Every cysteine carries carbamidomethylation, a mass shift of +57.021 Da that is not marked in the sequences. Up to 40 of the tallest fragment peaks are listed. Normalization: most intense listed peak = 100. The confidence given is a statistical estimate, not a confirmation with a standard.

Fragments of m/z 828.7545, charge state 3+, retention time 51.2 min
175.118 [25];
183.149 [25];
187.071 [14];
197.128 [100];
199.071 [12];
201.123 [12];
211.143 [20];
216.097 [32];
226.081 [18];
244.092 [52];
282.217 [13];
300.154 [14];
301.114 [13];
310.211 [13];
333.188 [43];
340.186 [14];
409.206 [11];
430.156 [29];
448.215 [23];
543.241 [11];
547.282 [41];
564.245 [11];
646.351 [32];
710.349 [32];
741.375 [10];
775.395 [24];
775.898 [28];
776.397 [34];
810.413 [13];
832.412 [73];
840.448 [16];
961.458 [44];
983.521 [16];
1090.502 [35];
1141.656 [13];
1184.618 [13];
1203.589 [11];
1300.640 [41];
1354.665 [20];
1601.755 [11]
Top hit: NEGEIVLKAETPLEEGEVVDASR (99%)
Modifications: none
Molecular formula: C105H174N28O41
Monoisotopic mass: 2483.2391 Da
Explained intensity: 65%
Bonds covered: 16 of 22
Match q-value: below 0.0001
Protein match: Isocitrate dehydrogenase (NADP(+)) (PHATRDRAFT_45017, B7FVA8)
Position in protein: 274-296
Protein's organism: Phaeodactylum tricornutum
Precursor neutral mass: 2483.242 Da
Residues the ladder does not order: N1-E2, V6-K8, A9-T11, A21-S22
Peak annotations:
y1+	175.12
y3+	333.19
y4+	448.22
y5+	547.28
y6+	646.35
y7+	775.40
y8+	832.41
y9+	961.46
y10+	1090.50
y11+	1203.59
y12+	1300.64
y15+	1601.76
b2+	244.09
b3+	301.11
b4+	430.16
b5+	543.24
b11+	1184.62
b2-H2O+	226.08
a2+	216.10
int(PL-CO)	183.15
int(EG)	187.07
int(PL)	211.14
int(GEI)	300.15
int(PLE)	340.19

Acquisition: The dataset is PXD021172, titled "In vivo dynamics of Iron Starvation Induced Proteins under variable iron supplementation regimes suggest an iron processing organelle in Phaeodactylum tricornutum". This sample is of Phaeodactylum tricornutum origin. Sample details: material: cells. Proteins were proteolysed with trypsin. Spectra from Q Exactive Plus.